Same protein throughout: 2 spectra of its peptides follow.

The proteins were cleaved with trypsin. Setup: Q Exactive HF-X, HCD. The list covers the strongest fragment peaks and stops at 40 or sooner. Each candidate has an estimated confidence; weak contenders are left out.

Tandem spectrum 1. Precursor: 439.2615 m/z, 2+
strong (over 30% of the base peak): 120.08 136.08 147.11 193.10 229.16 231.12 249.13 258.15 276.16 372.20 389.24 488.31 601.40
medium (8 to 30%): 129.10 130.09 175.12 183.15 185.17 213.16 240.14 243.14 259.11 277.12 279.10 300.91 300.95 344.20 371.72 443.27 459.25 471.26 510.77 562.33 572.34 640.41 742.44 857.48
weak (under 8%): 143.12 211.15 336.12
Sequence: EFLVIEK
Reliability: firm, 99%
Peak assignments: 147.11: y1; 276.16: y2; 389.24: y3; 488.31: y4; 601.40: y5; 277.12: b2; 129.10: y1-18; 130.09: y1-17; 258.15: y2-18; 259.11: b2-18; 372.20: b3-18; 471.26: b4-18; 249.13: a2; 185.17: internal LV-28; 213.16: internal LV; 243.14: internal IE; 120.08: imm F

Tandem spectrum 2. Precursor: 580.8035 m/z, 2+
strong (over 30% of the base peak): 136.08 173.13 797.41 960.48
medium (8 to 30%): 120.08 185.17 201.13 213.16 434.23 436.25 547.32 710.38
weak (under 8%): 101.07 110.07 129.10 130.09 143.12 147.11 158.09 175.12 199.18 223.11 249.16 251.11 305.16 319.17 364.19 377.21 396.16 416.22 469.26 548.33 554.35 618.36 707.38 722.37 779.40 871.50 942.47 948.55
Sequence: SLYSYIGTEK
Reliability: firm, 99%
Peak assignments: 147.11: y1; 377.21: y3; 434.23: y4; 547.32: y5; 710.38: y6; 797.41: y7; 960.48: y8; 201.13: b2; 364.19: b3; 129.10: y1-18; 130.09: y1-17; 416.22: y4-18; 779.40: y7-18; 942.47: y8-18; 173.13: a2; 223.11: internal YS-28; 251.11: internal YS; 136.08: imm Y

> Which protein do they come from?
DUF1642 domain-containing protein (RAK27_05600, A0AAW9K192, Carnobacterium maltaromaticum).

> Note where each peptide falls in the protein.
SLYSYIGTEK (2-11), EFLVIEK (192-198).

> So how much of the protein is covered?
17 of 198 residues; coverage 9%.